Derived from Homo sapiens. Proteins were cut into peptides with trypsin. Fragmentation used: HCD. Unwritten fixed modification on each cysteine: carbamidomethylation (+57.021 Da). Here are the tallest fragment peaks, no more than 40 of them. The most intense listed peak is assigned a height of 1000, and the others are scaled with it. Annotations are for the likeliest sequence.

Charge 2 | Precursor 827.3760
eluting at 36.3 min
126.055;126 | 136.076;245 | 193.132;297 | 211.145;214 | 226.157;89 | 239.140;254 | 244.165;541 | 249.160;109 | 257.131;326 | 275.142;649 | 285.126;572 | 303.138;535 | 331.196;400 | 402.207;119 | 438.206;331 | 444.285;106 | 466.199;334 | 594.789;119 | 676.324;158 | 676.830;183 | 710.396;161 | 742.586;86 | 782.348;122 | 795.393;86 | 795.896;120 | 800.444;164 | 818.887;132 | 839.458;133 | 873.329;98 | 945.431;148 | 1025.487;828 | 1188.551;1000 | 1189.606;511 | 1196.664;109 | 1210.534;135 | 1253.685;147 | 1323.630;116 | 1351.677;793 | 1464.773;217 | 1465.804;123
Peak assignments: Y immonium at 136.076; y2-H2O at 226.157; b2-CH4SO at 239.140; y2 at 244.165; a2 at 275.142; b2-H2O at 285.126; b2 at 303.138; y3 at 331.196; a3 at 438.206; y4 at 444.285; b3 at 466.199; y10++ at 594.789; y11++ at 676.324; y11++ isotope at 676.830; y6 at 710.396; y9 at 1025.487; y10 at 1188.551
Candidate peptides:
1. (+42.01)-M(+15.99)LYYGEEHELSPK - 99%
Elemental formula: C74H108N16O25S | Calculated monoisotopic mass: 1652.7392 Da | Explained intensity: 59% | Bonds covered: 7 of 12 | From protein: Laminin subunit alpha-4 (LAMA4, Q16363) | Organism: Homo sapiens | Observed mass: 1652.737 Da | Order not shown by the fragments: M1-L2, G5-E7, H8-E9, P12-K13